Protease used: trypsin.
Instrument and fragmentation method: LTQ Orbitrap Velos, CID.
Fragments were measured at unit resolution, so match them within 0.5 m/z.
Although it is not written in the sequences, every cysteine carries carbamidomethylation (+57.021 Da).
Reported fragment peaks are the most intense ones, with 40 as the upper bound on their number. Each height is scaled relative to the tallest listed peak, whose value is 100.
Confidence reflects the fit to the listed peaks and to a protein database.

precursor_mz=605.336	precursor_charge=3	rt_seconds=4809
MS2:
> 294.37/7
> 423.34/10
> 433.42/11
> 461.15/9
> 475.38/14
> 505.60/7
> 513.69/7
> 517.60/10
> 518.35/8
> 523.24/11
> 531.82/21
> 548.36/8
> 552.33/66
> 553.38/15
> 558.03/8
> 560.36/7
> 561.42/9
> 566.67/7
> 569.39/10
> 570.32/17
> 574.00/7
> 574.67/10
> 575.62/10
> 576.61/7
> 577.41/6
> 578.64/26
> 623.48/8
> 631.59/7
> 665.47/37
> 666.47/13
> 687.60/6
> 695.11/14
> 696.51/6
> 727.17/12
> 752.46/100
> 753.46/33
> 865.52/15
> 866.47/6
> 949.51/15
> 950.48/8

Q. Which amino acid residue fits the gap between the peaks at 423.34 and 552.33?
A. The gap is 128.99, which matches glutamate (E), residue mass 129.04.

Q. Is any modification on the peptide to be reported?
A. Yes, a SILAC label on K2 and a heavy SILAC label on R16.

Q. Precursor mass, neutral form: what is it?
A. The value is 1812.986 Da, the product of (m/z − 1.00728) and 3.

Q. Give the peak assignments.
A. 294.37 [y2 +IR[+6.0201]], 423.34 [y3 +E], 552.33 [y4 +E], 665.47 [y5 +L], 752.46 [y6 +S], 865.52 [y7 +I], 548.36 [b5], 949.51 [b9], 475.38 [b9++], 531.82 [b10++ +I], 696.51 [b13++ +SLE], 687.60 [b13-H2O++], 433.42 [y7++ or a4], 553.38 [y4 13C], 666.47 [y5 13C], 753.46 [y6 13C], 866.47 [y7 13C], 950.48 [b9 13C]

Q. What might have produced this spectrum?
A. TK[+4.0251]NLSSNEAISLEEIR[+6.0201]
Confidence in the match: 0.99

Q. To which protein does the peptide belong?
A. DNA-dependent protein kinase catalytic subunit (PRKDC, P78527), residues 837 to 852.

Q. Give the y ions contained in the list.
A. y2, y3, y4, y5, y6 and y7.

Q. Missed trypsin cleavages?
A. Missed cleavages: none.